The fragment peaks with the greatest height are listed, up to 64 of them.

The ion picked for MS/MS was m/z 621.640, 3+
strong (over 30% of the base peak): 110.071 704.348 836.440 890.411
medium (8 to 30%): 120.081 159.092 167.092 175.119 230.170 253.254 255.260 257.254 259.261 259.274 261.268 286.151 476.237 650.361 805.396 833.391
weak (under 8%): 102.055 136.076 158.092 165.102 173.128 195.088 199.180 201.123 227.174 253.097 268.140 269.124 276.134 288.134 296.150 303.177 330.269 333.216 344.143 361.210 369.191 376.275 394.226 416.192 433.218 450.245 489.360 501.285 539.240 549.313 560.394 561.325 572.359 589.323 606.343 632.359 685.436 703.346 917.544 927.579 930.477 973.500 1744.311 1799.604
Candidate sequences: {"[TMT6plex]-MDLDEGHWTVFQR": "secure, 99%"}
Molecular formula: C80[13C]4H124N21[15N]O24S
Calculated mass: 1861.8984 Da
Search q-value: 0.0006
Precursor neutral mass: 1861.898 Da
Fragment assignments: 175.119 -> y1+ | 303.177 -> y2+ | 450.245 -> y3+ | 549.313 -> y4+ | 650.361 -> y5+ | 836.440 -> y6+ | 973.500 -> y7+ | 361.210 -> b1+ | 476.237 -> b2+ | 589.323 -> b3+ | 704.348 -> b4+ | 833.391 -> b5+ | 890.411 -> b6+ | 158.092 -> y1-NH3+ | 286.151 -> y2-NH3+ | 433.218 -> y3-NH3+ | 333.216 -> a1+ | 561.325 -> a3+ | 805.396 -> a5+ | 167.092 -> internal GH-CO | 173.128 -> internal TV-CO | 195.088 -> internal GH | 201.123 -> internal TV | 276.134 -> internal FQ | 288.134 -> internal WT | 344.143 -> internal DLD | 102.055 -> imm E | 110.071 -> imm H | 120.081 -> imm F | 159.092 -> imm W | 230.170 -> tag ion

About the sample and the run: Material from Mytilus galloprovincialis was analysed. Digest: trypsin. Instrument = LTQ Orbitrap Elite.